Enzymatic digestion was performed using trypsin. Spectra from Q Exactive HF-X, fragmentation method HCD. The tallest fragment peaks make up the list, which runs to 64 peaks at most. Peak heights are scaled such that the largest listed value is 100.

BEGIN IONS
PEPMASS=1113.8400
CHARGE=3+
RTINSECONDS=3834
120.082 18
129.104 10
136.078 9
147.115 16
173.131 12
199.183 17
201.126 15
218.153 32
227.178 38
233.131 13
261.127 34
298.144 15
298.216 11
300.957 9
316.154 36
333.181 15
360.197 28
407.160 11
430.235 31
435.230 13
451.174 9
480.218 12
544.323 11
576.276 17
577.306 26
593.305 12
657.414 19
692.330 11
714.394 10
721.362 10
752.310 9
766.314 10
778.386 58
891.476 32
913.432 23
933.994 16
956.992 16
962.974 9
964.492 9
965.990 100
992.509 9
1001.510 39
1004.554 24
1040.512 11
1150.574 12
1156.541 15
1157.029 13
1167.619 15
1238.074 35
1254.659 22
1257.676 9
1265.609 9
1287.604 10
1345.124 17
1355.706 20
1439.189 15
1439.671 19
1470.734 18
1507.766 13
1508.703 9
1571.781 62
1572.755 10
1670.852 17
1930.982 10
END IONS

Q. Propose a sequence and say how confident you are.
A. ISDFGMDVYEEEVGLFNEDWSGKDFPDAK
Estimated confidence: secure

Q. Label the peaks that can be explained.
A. F immonium (120.082); y1-H2O (129.104); Y immonium (136.078); y1 (147.115); a2 (173.131); b2 (201.126); y2 (218.153); b3-H2O (298.144); b3 (316.154); y3 (333.181); SDFG internal (407.160); y4 (430.235); DFGM internal (451.174); y5 (577.306); y6 (692.330); b7 (766.314); y16^2 (913.432); y17^2 (962.974); y9 (964.492); y10 (1150.574); y20^2 (1156.541); y21^2 (1238.074); y11 (1265.609); y22^2 (1287.604); y23^2 (1345.124); y13 (1508.703)
Likely also present: LLAPYVTDTSYLLGQLM[+15.9949]ADK, charge 2, m/z 1114.59; its peaks: b2 (227.178); b3 (298.216); y4 (480.218); y5 (593.305); y6 (721.362); y7 (778.386); y8 (891.476); y9 (1004.554); y10 (1167.619); y11 (1254.659); y12 (1355.706); y13 (1470.734); y14 (1571.781); y15 (1670.852); y17 (1930.982)